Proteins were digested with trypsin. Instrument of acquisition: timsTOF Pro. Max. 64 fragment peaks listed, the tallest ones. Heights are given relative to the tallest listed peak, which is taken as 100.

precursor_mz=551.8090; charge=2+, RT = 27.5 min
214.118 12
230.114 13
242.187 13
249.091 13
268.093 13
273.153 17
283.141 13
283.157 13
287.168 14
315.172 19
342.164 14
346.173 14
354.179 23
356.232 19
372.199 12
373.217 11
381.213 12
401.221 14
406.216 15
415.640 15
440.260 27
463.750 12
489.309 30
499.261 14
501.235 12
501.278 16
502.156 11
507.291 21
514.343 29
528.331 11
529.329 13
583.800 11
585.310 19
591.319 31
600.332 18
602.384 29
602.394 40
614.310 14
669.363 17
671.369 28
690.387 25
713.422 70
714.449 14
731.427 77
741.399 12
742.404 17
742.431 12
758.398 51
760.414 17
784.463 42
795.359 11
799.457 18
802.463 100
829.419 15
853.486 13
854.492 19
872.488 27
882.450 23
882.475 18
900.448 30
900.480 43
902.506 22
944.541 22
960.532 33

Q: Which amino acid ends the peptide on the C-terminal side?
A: Alanine [A].

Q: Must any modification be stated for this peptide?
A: None.

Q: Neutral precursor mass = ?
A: 1101.603 Da, i.e. (m/z − 1.00728) × 2.

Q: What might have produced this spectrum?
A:
#1 AASAAELKSALA, 99%

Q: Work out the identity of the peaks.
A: {"y5": 489.309, "y6": 602.384, "y7": 731.427, "y8": 802.463, "y10": 960.532, "b3": 230.114, "b6": 501.235, "b7": 614.310, "b8": 742.404, "b10": 900.480, "b11^2": 507.291, "y7-H2O": 713.422, "y8-H2O": 784.463, "b4-H2O": 283.141, "b5-H2O": 354.179, "b9-H2O^2": 406.216, "b10-H2O": 882.475, "internal LK": 242.187, "internal KSA": 287.168}

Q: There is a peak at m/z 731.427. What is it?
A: The ion observed at m/z 731.427 is y7. It represents the last 7 residues (ELKSALA), charge 1+.

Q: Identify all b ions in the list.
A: b3, b6, b7, b8, b10 and b11.

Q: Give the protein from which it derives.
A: ATP synthase subunit b (atpF, A0A0H3C3F7), residues 166 to 177.

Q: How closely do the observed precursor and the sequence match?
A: Theoretical m/z = 551.8088, thus error = +0.4 ppm.